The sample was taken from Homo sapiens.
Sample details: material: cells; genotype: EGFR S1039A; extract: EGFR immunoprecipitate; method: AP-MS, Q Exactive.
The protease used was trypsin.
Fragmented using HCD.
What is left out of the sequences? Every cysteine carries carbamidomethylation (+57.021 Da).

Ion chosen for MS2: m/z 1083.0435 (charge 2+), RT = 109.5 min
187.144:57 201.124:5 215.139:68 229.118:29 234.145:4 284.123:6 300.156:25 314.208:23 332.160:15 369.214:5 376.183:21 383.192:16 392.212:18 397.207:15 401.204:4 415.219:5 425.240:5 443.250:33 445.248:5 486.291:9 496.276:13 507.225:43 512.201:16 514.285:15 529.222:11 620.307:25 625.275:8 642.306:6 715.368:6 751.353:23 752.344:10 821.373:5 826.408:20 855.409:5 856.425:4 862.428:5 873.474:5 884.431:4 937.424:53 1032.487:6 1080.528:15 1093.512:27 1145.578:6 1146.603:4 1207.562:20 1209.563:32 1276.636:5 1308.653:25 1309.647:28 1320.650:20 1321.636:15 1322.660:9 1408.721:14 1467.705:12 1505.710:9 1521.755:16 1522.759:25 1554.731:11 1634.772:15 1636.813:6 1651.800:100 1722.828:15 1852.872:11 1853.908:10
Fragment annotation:
- y3, 376.183
- y4, 507.225
- y5, 620.307
- y6, 751.353
- y7, 937.424
- y9, 1093.512
- y10, 1207.562
- y11, 1320.650
- y12, 1467.705
- y13, 1554.731
- y14, 1651.800
- y14^2+, 826.408
- y15, 1722.828
- b2, 215.139
- b3, 314.208
- b4, 443.250
- b5, 514.285
- y14-17, 1634.772
- b4-18, 425.240
- b5-18, 496.276
- a2, 187.144
- a5, 486.291
- int. VE-28, 201.124
- int. VE, 229.118
- int. VEA, 300.156
- int. PSF, 332.160
- int. VEAP, 397.207
- int. PSFL, 445.248
ID: TIVEAPSFLNGVWMIMNDK, confident
Formula: C98H153N23O28S2
Calculated monoisotopic mass: 2164.0697 Da
Matched intensity: 65%
Bonds covered: 14 of 18
Source protein: Protein C-mannosyl-transferase DPY19L1 (DPY19L1, Q2PZI1)
Position in protein: 73-91
Taxon: Homo sapiens
Observed mass: 2164.072 Da
Residues the ladder does not order: T1-I2, G11-V12, N17-K19